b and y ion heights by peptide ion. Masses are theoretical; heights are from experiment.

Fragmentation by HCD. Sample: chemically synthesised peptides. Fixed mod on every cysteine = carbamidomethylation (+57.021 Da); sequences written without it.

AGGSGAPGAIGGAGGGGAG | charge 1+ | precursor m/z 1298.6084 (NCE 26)
375.162 <10> = y6
401.178 <30> = b6
498.231 <10> = b7
503.221 <20> = y8
555.252 <10> = b8
560.242 <120> = y9
626.289 <80> = b9
673.326 <130> = y10
739.373 <250> = b10
744.363 <30> = y11
796.395 <60> = b11
853.416 <40> = b12
898.438 <999> = y13
924.453 <110> = b13
969.475 <50> = y14
981.475 <30> = b14
1026.496 <40> = y15
1038.496 <30> = b15
1095.518 <40> = b16
1152.539 <30> = b17
1170.550 <30> = y17
1223.576 <80> = b18

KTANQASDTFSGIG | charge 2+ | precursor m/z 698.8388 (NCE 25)
189.123 <230> = y2
230.150 <50> = b2
246.145 <100> = y3
301.187 <20> = b3
333.177 <130> = y4
459.220 <60> = b9++
480.245 <30> = y5
532.754 <90> = b10++
543.289 <70> = b5
576.270 <110> = b11++
581.293 <20> = y6
604.781 <350> = b12++
614.326 <100> = b6
661.323 <250> = b13++
701.358 <50> = b7
816.385 <80> = b8
917.432 <170> = b9
1064.501 <260> = b10
1151.533 <230> = b11
1208.554 <999> = b12

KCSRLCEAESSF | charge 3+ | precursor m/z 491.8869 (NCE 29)
166.086 <999> = y1
253.118 <220> = y2
340.150 <10> = y3
403.194 <10> = b6++
467.715 <70> = b7++
503.234 <220> = b8++
567.755 <450> = b9++
593.264 <30> = y10++
611.271 <470> = b10++
654.787 <440> = b11++
934.423 <10> = b7
1005.460 <20> = b8
1134.503 <10> = b9

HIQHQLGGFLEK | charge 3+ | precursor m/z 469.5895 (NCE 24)
147.113 <170> = y1
251.150 <90> = b2
258.638 <100> = b4++
276.155 <80> = y2
322.667 <999> = b5++
325.679 <10> = y6++
379.209 <310> = b3
382.221 <10> = y7++
389.239 <40> = y3
407.720 <60> = b7++
436.230 <120> = b8++
446.250 <60> = y8++
509.764 <280> = b9++
514.780 <60> = y9++
516.268 <270> = b4
536.308 <20> = y4
566.307 <100> = b10++
578.809 <40> = y10++
593.329 <40> = y5
630.828 <90> = b11++
635.351 <100> = y11++
644.326 <50> = b5
650.351 <390> = y6
763.435 <260> = y7
891.493 <30> = y8
1018.522 <20> = b9

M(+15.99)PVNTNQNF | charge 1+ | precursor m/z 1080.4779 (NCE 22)
245.095 <40> = b2
344.164 <220> = b3
408.188 <120> = y3
458.207 <529> = b4
522.231 <130> = y4
559.254 <450> = b5
623.278 <130> = y5
673.297 <450> = b6
737.321 <999> = y6
801.356 <749> = b7
836.390 <240> = y7
915.399 <629> = b8
933.442 <170> = y8

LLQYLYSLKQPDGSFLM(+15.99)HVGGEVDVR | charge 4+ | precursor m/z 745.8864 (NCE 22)
227.175 <259> = b2
274.187 <259> = y2
355.234 <259> = b3
518.297 <111> = b4
577.610 <370> = y16+++
614.311 <74> = y11++
620.297 <37> = y17+++
625.861 <185> = b10++
631.381 <148> = b5
662.995 <148> = y18+++
700.690 <111> = y19+++
729.700 <296> = y20+++
731.368 <111> = y7
759.872 <111> = y14++
784.055 <703> = y21+++
794.445 <74> = b6
817.386 <37> = y15++
821.749 <370> = y22+++
865.912 <592> = y16++
876.104 <703> = y23+++
918.790 <999> = y24+++
929.941 <74> = y17++
956.485 <111> = y25+++
994.561 <37> = b8
1250.714 <74> = b10

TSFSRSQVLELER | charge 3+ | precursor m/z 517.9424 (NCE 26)
175.119 <30> = y1
189.087 <150> = b2
304.162 <10> = y2
330.190 <30> = y5++
397.693 <30> = b7++
417.246 <70> = y3
447.227 <40> = b8++
546.288 <160> = y4
565.320 <20> = y9++
608.836 <240> = y10++
659.372 <150> = y5
682.370 <999> = y11++
725.886 <330> = y12++
758.441 <40> = y6
794.379 <60> = b7
893.448 <60> = b8

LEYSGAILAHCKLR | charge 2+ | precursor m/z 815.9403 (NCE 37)
175.119 <685> = y1
243.134 <940> = b2
288.203 <157> = y2
416.298 <39> = y3
449.258 <78> = y7++
569.829 <157> = y10++
576.329 <294> = y4
613.345 <78> = y11++
694.877 <176> = y12++
713.388 <588> = y5
784.425 <979> = y6
897.509 <999> = y7
1010.593 <470> = y8
1081.630 <196> = y9
1138.651 <470> = y10
1225.683 <509> = y11
1388.747 <255> = y12